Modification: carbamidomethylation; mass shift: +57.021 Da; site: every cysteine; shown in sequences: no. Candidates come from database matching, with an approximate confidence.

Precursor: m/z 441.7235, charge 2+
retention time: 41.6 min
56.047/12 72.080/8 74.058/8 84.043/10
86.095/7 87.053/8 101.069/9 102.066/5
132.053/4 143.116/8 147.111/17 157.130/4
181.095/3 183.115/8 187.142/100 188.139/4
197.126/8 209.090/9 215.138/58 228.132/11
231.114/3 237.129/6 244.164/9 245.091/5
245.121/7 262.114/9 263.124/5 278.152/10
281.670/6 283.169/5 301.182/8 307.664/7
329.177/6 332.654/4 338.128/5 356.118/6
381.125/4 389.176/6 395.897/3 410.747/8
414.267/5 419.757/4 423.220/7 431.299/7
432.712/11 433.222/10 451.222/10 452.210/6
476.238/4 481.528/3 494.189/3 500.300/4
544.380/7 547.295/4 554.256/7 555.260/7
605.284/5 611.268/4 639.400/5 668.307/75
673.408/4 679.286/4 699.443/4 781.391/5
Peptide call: TLNFEMK, probability 0.90
Mods: none
Precursor mass error: +0.9 ppm
From protein: DA protein (A0A6C0TJ96)
Residues: 372-378
Precursor neutral mass: 881.432 Da
Annotation:
56.047/12(?) 72.080/8(?) 74.058/8(a1) 84.043/10(immonium E-H2O)
86.095/7(immonium L/I) 87.053/8(immonium N) 101.069/9(?) 102.066/5(?)
132.053/4(?) 143.116/8(?) 147.111/17(y1) 157.130/4(?)
181.095/3(?) 183.115/8(?) 187.142/100(a2) 188.139/4(?)
197.126/8(b2-H2O) 209.090/9(?) 215.138/58(b2) 228.132/11(int(LN))
231.114/3(?) 237.129/6(?) 244.164/9(?) 245.091/5(?)
245.121/7(?) 262.114/9(int(NF)) 263.124/5(?) 278.152/10(y2)
281.670/6(?) 283.169/5(?) 301.182/8(a3) 307.664/7(?)
329.177/6(b3) 332.654/4(?) 338.128/5(?) 356.118/6(?)
381.125/4(?) 389.176/6(y3-H2O) 395.897/3(?) 410.747/8(?)
414.267/5(?) 419.757/4(?) 423.220/7(?) 431.299/7(?)
432.712/11(prec-H2O^2) 433.222/10(?) 451.222/10(?) 452.210/6(?)
476.238/4(b4) 481.528/3(?) 494.189/3(?) 500.300/4(?)
544.380/7(?) 547.295/4(?) 554.256/7(y4) 555.260/7(?)
605.284/5(b5) 611.268/4(?) 639.400/5(?) 668.307/75(y5)
673.408/4(?) 679.286/4(?) 699.443/4(?) 781.391/5(y6)

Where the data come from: Sample source (organism): Morus alba. Experimental condition: material: suspension culture cells; extract: total protein, phenol extraction, tryptic digest. The digesting enzyme was trypsin. The mass spectrometer used was 6550 iFunnel Q-TOF LC/MS, with CID as the fragmentation method.